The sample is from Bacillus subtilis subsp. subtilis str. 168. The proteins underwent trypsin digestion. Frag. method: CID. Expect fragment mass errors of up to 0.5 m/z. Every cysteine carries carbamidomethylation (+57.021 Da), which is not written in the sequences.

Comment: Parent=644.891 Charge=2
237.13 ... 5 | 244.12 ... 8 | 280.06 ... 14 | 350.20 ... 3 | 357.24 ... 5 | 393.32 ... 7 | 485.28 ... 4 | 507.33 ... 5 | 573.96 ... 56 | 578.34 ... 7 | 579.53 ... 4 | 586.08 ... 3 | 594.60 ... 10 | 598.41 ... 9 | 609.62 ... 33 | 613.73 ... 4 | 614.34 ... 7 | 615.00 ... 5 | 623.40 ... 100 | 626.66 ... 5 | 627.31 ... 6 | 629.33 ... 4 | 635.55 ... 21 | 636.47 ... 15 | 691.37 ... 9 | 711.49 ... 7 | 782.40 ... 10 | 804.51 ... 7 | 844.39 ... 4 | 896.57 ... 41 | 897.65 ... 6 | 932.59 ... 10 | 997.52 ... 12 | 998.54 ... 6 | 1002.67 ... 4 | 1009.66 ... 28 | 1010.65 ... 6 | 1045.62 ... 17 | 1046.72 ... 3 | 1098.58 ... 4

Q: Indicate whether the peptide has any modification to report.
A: Yes, it has carbamylation on the N-terminus.

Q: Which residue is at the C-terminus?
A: Lysine (K).

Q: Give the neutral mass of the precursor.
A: From (m/z − 1.00728) × 2 we get 1287.767 Da.

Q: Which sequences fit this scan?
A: (carb)-VHINALLQLPK, 85%; alternatively something unlisted, 15%

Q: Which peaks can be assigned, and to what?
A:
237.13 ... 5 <?> | 244.12 ... 8 <y2> | 280.06 ... 14 <b2> | 350.20 ... 3 <?> | 357.24 ... 5 <y3> | 393.32 ... 7 <b3> | 485.28 ... 4 <y4> | 507.33 ... 5 <b4> | 573.96 ... 56 <y10 2+> | 578.34 ... 7 <b5> | 579.53 ... 4 <?> | 586.08 ... 3 <?> | 594.60 ... 10 <?> | 598.41 ... 9 <y5> | 609.62 ... 33 <?> | 613.73 ... 4 <?> | 614.34 ... 7 <?> | 615.00 ... 5 <?> | 623.40 ... 100 <?> | 626.66 ... 5 <?> | 627.31 ... 6 <?> | 629.33 ... 4 <?> | 635.55 ... 21 <?> | 636.47 ... 15 <?> | 691.37 ... 9 <b6> | 711.49 ... 7 <y6> | 782.40 ... 10 <y7> | 804.51 ... 7 <b7> | 844.39 ... 4 <?> | 896.57 ... 41 <y8> | 897.65 ... 6 <y8 iso1> | 932.59 ... 10 <b8> | 997.52 ... 12 <?> | 998.54 ... 6 <?> | 1002.67 ... 4 <?> | 1009.66 ... 28 <y9> | 1010.65 ... 6 <y9 iso1> | 1045.62 ... 17 <b9> | 1046.72 ... 3 <b9 iso1> | 1098.58 ... 4 <?>